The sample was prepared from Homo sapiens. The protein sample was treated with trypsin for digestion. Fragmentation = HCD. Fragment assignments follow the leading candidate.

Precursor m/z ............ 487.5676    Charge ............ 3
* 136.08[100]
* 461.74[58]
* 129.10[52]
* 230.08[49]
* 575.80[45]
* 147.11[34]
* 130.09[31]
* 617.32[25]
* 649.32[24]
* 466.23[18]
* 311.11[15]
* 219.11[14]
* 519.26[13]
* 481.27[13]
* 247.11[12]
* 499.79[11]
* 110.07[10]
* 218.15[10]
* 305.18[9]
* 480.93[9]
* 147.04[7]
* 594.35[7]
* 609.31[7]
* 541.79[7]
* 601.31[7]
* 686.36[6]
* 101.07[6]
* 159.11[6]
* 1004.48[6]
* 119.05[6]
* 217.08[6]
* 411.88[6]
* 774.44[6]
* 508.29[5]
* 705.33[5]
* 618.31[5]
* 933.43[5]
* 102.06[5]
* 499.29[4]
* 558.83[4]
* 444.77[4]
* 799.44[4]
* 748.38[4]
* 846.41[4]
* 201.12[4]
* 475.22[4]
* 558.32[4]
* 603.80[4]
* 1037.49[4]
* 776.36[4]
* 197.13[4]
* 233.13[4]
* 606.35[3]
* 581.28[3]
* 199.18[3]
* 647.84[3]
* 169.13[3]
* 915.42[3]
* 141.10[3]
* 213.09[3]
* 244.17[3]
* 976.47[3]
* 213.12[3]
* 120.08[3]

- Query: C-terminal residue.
  The residue is lysine (K).

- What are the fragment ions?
  147.11 [y1], 218.15 [y2], 305.18 [y3], 606.35 [y6], 461.74 [y8²⁺], 519.26 [y9²⁺], 575.80 [y10²⁺], 649.32 [y11²⁺], 311.11 [b2], 129.10 [y1-H2O], 130.09 [y1-NH3], 201.12 [y2-NH3], 617.32 [y11-CH4SO²⁺], 247.11 [b2-CH4SO], 475.22 [b4-CH4SO], 466.23 [precursor-CH4SO³⁺], 136.08 [Imm-Y]

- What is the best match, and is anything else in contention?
  YM[Oxidation]LDC[Carbamidomethyl]RTSLSAK 99%